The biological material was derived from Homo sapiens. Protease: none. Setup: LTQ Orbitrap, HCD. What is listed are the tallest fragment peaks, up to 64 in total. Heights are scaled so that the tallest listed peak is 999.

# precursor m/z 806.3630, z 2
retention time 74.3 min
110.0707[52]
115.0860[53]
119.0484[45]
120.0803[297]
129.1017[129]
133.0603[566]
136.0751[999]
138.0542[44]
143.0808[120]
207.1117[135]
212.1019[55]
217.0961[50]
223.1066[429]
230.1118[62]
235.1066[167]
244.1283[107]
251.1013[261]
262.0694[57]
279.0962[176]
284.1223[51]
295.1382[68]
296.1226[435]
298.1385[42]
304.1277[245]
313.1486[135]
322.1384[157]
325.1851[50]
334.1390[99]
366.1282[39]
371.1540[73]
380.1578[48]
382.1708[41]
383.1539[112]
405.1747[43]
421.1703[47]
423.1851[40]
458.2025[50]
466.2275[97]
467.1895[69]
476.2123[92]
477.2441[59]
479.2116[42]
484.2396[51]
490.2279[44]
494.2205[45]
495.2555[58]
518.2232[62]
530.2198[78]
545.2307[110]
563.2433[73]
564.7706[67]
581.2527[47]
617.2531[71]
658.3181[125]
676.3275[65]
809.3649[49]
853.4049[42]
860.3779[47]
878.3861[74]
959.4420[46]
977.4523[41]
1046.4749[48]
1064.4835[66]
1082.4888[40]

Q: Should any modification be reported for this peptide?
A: No modification to report.

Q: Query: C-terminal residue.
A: N, that is, asparagine.

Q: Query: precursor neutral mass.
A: A neutral mass of 1610.711 Da follows from (m/z − 1.00728) × 2.

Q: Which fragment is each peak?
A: y1 +N 133.06, y2 +Y 296.12, y3 +S 383.15, y4 +F 530.22, y5 +S 617.25, b2 +AA 143.08, b3 +S 230.11, b5 +TY 494.22, b6 +S 581.25, b8 +ID 809.36, b11 +SVS 1082.49, y2-NH3 279.10, y3-NH3 366.13, b3-H2O 212.10, b4-H2O 313.15, b5-H2O 476.21, b6-H2O 563.24, b7-H2O 676.33, b9-H2O 878.39, b10-H2O 977.45, b11-H2O 1064.48, a2 115.09, a5 466.23, int. SF-CO 207.11, int. SF-H2O 217.10, int. YS-CO 223.11, int. SF 235.11, int. YS 251.10, int. SFS-H2O 304.13, int. SFS 322.14, int. ASTY 423.19, int. YSID 479.21, imm(F) 120.08, imm(Y) 136.08

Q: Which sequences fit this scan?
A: AASTYSIDSVSFSYN
Estimated confidence: confident, 99%

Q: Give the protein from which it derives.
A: Lysosome-associated membrane glycoprotein 2 (LAMP2, P13473), residues 105 to 119.